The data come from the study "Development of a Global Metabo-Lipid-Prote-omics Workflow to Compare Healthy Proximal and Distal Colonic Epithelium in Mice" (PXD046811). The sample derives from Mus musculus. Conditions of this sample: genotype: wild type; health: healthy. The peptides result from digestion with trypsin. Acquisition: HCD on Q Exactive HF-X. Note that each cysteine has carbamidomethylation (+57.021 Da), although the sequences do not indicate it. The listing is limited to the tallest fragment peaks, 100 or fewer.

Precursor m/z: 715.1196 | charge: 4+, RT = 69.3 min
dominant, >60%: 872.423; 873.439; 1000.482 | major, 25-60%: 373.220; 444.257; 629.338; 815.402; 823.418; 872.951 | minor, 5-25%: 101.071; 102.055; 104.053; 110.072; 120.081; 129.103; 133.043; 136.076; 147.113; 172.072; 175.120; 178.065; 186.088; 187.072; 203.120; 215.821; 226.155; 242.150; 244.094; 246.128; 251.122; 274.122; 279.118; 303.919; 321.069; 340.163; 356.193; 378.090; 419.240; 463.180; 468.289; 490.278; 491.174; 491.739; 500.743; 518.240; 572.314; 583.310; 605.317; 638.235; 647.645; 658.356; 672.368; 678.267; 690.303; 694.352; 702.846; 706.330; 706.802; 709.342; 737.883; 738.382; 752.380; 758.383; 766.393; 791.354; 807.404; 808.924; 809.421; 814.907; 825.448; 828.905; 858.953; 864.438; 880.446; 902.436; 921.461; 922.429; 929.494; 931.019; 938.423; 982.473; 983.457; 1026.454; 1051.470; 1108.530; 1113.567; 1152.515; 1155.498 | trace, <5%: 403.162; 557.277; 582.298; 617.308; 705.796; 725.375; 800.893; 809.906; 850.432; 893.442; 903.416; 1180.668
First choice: AGIPKEEVKEVYMGNVIQGGEGQAPTR - 99%
Formula: C123H201N35O41S; Calculated monoisotopic mass: 2856.4440 Da; Matched intensity: 51%; Cleavages seen: 17 of 26; Protein's organism: Mus musculus; Precursor neutral mass: 2856.449 Da; Order taken from the database: A1-I3, P4-E7, V8-V11, P25-T26
Peak assignments: 175.120 y1 | 373.220 y3 | 444.257 y4 | 572.314 y5 | 629.338 y6 | 758.383 y7 | 815.402 y8 | 872.423 y9 | 1000.482 y10 | 500.743 y10 2+ | 1113.567 y11 | 242.150 b3 | 725.375 b7 | 1180.668 b11 | 672.368 b12 2+ | 737.883 b13 2+ | 766.393 b14 2+ | 823.418 b15 2+ | 872.951 b16 2+ | 582.298 b16 3+ | 929.494 b17 2+ | 356.193 y3-NH3 | 982.473 y10-H2O | 983.457 y10-NH3 | 491.739 y10-H2O 2+ | 814.907 b15-NH3 2+ | 864.438 b16-NH3 2+ | 101.071 a2 | 172.072 int. GN | 186.088 int. QG | 187.072 int. GE | 226.155 int. PK | 244.094 int. GGE | 583.310 int. PKEEV | 102.055 immonium E | 104.053 immonium M | 136.076 immonium Y | 738.382 b13 2+ 13C
Looks chimeric with: FMTEDTTDAPFR [z=2] - 279.118 b2 | 419.240 y3 | 490.278 y4 | 807.404 y7 | 922.429 y8 | 1051.470 y9 | 1152.515 y10